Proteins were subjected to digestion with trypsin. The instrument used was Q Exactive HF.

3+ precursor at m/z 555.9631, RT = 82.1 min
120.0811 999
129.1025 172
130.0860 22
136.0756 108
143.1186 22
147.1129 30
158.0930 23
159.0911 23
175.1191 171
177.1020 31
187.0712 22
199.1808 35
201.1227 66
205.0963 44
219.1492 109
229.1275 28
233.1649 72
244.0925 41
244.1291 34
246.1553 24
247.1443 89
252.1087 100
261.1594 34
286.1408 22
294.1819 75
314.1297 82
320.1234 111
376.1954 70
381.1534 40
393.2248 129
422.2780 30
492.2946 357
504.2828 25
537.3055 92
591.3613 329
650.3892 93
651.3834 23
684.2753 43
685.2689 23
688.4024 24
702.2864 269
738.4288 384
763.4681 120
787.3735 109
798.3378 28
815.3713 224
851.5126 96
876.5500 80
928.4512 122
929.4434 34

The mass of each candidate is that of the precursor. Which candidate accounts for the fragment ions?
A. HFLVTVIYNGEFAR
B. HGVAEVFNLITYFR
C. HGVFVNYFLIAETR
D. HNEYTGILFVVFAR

D. The number of matched b and y ions is 3 for A, 1 for B, 1 for C and 12 for D.

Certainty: 99%
Fragment annotation: y1 175.1191 | y2 246.1553 | y3 393.2248 | y4 492.2946 | y5 591.3613 | y6 738.4288 | y7 851.5126 | b2 252.1087 | b3 381.1534 | b6 702.2864 | b7 815.3713 | b8 928.4512 | y1-NH3 158.0930 | y2-NH3 229.1275 | y3-NH3 376.1954 | b5-H2O^2 314.1297 | b6-H2O 684.2753 | b7-NH3 798.3378 | a7 787.3735 | FV-CO internal 219.1492 | LF-CO internal 233.1649 | NE internal 244.0925 | FV internal 247.1443 | LF internal 261.1594 | imm. F 120.0811 | imm. Y 136.0756